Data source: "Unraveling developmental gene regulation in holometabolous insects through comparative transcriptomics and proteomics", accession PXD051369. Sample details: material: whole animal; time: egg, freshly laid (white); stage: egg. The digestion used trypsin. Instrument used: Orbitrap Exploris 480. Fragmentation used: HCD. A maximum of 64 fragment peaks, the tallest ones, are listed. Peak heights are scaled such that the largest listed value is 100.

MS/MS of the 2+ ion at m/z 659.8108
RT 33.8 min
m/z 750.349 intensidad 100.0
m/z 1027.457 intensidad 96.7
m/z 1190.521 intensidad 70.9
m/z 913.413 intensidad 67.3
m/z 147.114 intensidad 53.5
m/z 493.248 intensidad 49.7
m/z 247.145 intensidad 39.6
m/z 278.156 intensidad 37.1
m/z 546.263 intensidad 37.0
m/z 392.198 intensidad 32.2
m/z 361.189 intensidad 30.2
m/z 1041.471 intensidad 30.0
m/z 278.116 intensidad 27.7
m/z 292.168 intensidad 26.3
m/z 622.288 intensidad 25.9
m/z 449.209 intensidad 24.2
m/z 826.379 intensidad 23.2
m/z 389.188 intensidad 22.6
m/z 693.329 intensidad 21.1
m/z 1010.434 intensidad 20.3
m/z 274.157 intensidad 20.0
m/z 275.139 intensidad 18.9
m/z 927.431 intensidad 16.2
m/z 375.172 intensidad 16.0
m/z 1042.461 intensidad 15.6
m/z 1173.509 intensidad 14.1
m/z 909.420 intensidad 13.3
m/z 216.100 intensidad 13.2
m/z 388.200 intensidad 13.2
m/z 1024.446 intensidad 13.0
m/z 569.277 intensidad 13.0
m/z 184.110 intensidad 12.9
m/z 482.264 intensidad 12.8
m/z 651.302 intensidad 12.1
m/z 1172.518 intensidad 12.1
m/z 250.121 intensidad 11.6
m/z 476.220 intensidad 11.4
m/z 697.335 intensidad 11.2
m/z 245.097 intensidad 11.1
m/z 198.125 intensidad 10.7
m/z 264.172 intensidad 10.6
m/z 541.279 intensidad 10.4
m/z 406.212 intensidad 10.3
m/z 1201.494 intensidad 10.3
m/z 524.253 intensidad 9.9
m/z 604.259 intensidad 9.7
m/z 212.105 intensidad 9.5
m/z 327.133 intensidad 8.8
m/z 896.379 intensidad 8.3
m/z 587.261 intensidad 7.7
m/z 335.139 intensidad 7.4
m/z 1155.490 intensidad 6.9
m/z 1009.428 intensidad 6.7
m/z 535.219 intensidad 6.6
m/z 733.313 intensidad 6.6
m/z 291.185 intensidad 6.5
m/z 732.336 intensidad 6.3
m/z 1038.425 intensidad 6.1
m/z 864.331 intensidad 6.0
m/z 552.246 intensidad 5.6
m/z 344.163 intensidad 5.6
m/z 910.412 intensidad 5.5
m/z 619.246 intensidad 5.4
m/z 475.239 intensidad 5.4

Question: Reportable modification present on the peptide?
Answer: No modification to report.

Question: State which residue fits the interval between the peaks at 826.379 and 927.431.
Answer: The gap is 101.052, which matches threonine (T), residue mass 101.048.

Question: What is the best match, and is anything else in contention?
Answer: KYNYGAETNMK, 0.99

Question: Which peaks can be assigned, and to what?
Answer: y1 (147.114); TN internal (216.100); YN-CO internal (250.121); a2 (264.172); b2-H2O (274.157); b2-NH3 (275.139); YN internal (278.116); y2 (278.156); b2 (292.168); NYG internal (335.139); y3-NH3 (375.172); b3-H2O (388.200); b3-NH3 (389.188); y3 (392.198); b3 (406.212); y4-H2O (475.239); y4-NH3 (476.220); y4 (493.248); a4 (541.279); b4-NH3 (552.246); b4 (569.277); y5 (622.288); precursor-NH3 2+ (651.302); y6 (693.329); b6 (697.335); y7-H2O (732.336); y7 (750.349); b7 (826.379); y8-NH3 (896.379); b8-H2O (909.420); y8 (913.413); b8 (927.431); y9-NH3 (1010.434); b9-NH3 (1024.446); y9 (1027.457); b9 (1041.471); b10-NH3 (1155.490); b10 (1172.518); y10-NH3 (1173.509); y10 (1190.521)

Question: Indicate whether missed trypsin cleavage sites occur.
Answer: Missed after K1; count 1.